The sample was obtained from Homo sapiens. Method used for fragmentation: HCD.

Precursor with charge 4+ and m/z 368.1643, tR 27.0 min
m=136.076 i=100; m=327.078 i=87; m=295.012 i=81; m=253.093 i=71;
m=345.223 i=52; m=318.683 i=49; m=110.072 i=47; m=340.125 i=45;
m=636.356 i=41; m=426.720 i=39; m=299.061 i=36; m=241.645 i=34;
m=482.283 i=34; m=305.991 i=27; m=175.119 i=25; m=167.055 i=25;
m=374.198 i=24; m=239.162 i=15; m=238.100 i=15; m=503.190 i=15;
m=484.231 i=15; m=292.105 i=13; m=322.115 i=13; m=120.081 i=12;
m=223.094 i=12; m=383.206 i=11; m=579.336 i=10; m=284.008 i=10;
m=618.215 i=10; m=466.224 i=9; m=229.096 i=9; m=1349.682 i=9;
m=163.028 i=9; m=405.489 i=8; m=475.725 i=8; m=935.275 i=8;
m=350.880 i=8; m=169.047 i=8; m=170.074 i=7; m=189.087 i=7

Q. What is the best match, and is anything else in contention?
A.
  HDSYDSEGPHGLR	confident

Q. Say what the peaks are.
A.
- 110.072: imm H
- 136.076: imm Y
- 175.119: y1
- 241.645: y4(2+)
- 253.093: b2
- 318.683: y6(2+)
- 322.115: b3-H2O
- 340.125: b3
- 345.223: y3
- 374.198: y7-H2O(2+)
- 383.206: y7(2+)
- 426.720: y8(2+)
- 482.283: y4
- 484.231: y9(2+)
- 503.190: b4
- 579.336: y5
- 618.215: b5
- 636.356: y6

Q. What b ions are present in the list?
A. b2, b3, b4 and b5.

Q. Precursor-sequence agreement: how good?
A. With a calculated m/z of 368.1656, the error comes to -3.4 ppm.

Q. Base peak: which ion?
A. m/z 136.076, ion imm Y, the immonium ion of tyrosine.

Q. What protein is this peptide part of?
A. Gamma-glutamylaminecyclotransferase (GGACT, Q9BVM4), residues 134 to 146.